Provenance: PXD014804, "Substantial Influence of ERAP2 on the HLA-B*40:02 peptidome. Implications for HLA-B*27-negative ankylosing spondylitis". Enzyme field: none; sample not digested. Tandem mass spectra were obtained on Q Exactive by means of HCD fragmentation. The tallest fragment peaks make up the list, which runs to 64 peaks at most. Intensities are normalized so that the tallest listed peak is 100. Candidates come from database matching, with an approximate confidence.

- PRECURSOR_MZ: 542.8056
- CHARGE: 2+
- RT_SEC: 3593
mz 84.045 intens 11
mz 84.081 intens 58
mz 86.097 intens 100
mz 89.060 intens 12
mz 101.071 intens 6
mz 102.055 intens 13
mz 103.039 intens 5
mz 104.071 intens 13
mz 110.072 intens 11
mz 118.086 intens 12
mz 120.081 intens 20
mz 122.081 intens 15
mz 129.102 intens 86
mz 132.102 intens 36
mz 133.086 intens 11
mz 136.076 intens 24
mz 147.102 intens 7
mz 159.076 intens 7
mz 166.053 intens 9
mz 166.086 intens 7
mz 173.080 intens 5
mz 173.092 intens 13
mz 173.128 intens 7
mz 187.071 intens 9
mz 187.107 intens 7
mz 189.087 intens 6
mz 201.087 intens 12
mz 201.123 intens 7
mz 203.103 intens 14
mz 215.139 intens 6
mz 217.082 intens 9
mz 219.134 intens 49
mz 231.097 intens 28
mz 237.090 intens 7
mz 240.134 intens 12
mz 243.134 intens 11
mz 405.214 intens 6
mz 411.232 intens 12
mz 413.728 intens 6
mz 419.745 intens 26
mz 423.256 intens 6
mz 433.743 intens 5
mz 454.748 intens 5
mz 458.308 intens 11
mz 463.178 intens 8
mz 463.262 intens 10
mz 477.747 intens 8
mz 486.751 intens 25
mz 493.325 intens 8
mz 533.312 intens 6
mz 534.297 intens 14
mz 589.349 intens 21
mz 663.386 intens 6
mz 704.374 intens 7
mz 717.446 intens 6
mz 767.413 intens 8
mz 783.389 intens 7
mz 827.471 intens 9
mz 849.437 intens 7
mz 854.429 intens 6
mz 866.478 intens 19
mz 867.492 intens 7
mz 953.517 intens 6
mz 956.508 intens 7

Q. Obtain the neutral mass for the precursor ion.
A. By the relation M = (m/z − 1.00728) × 2, M is 1083.597 Da.

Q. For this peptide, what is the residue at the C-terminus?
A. That is leucine or isoleucine (L/I).

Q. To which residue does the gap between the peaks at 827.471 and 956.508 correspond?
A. Peak-to-peak difference 129.037; matches glutamate (E), residue mass 129.043.

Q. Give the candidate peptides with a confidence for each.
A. KEFKAYVSL (confident, 99%)

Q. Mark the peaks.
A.
mz,ion
132.10,y1
219.13,y2
827.47,y7
956.51,y8
405.21,b3
533.31,b4
767.41,b6
866.48,b7
433.74,b7²⁺
953.52,b8
201.12,y2-H2O
463.26,y4-H2O
240.13,b2-H2O
534.30,p-NH3²⁺
84.05,imm(E-H2O)
84.08,imm(K-NH3)
86.10,imm(L/I)
102.06,imm(E)
120.08,imm(F)
136.08,imm(Y)